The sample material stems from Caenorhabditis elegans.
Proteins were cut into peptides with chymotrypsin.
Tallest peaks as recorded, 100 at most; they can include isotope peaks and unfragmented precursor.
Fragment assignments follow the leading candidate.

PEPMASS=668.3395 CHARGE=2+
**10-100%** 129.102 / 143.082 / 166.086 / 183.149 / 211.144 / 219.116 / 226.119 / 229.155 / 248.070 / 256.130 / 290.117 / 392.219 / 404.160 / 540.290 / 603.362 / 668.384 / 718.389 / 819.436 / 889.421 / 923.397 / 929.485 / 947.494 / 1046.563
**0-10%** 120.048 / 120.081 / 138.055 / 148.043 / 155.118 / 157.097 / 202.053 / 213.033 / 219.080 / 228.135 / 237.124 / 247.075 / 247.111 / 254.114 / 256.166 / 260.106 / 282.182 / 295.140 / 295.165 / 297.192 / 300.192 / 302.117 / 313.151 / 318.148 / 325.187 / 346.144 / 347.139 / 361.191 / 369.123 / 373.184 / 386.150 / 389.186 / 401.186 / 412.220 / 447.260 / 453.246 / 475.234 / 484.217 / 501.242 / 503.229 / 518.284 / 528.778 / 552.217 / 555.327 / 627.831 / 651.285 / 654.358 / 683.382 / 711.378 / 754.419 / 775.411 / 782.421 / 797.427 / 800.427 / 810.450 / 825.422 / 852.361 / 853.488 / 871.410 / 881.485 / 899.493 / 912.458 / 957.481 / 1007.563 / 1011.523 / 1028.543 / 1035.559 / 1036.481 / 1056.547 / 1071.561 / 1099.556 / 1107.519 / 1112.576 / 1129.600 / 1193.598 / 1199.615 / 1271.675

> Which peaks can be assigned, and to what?
166.086	y(1) +F
237.124	y(2) +A
447.260	y(4) +PI
603.362	y(5) +R
718.389	y(6) +D
819.436	y(7) +T
947.494	y(8) +Q
1046.563	y(9) +V
1193.598	y(10) +M(+15.99)
143.082	b(2) +AA
290.117	b(3) +M(+15.99)
389.186	b(4) +V
889.421	b(8)
1099.556	b(10) +PI
929.485	y(8)-H2O
1129.600	y(10)-CH4SO
226.119	b(3)-CH4SO
325.187	b(4)-CH4SO
453.246	b(5)-CH4SO
825.422	b(8)-CH4SO
871.410	b(8)-H2O
1035.559	b(10)-CH4SO
361.191	a(4)
1071.561	a(10)
183.149	internal PI-CO
211.144	internal PI
219.080	internal AM(+15.99)
219.116	internal M(+15.99)V-CO
228.135	internal VQ
247.111	internal M(+15.99)V
282.182	internal PIA
318.148	internal AM(+15.99)V
373.184	internal TDR
501.242	internal QTDR
120.081	immonium F

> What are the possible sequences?
AAM(+15.99)VQTDRPIAF
Estimated confidence: 99%